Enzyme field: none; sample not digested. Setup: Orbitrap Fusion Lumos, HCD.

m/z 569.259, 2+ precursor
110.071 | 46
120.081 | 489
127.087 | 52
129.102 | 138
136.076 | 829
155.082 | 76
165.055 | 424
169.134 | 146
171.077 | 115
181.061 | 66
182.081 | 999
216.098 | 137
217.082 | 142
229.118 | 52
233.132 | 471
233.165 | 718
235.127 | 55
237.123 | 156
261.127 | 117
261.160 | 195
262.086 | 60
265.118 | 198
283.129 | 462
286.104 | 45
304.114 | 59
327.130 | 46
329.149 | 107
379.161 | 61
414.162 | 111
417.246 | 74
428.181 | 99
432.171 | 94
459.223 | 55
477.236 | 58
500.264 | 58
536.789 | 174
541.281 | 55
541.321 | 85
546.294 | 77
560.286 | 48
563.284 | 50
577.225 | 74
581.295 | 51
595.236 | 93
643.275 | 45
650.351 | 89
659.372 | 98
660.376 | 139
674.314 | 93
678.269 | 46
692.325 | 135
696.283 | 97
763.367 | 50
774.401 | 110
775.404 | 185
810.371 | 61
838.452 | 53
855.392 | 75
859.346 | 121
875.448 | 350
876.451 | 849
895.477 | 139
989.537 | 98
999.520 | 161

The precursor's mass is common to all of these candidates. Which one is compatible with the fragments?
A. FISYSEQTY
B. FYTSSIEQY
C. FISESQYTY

FISESQYTY, option C. Matched b and y fragment ions: 4 for A, 1 for B and 6 for C.

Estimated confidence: high, 99%
Peaks accounted for: y1 = 182.081, y2 = 283.129, b2 = 261.160, b4 = 477.236, b6 = 692.325, b7 = 855.392, y2-H2O = 265.118, y3-H2O = 428.181, y5-H2O = 643.275, y7-H2O = 859.346, b4-H2O = 459.223, b6-H2O = 674.314, a2 = 233.165, internal SQ = 216.098, internal SE = 217.082, internal SES-H2O = 286.104, internal SES = 304.114, internal SQY = 379.161, internal SESQ = 432.171, Imm-F = 120.081, Imm-Y = 136.076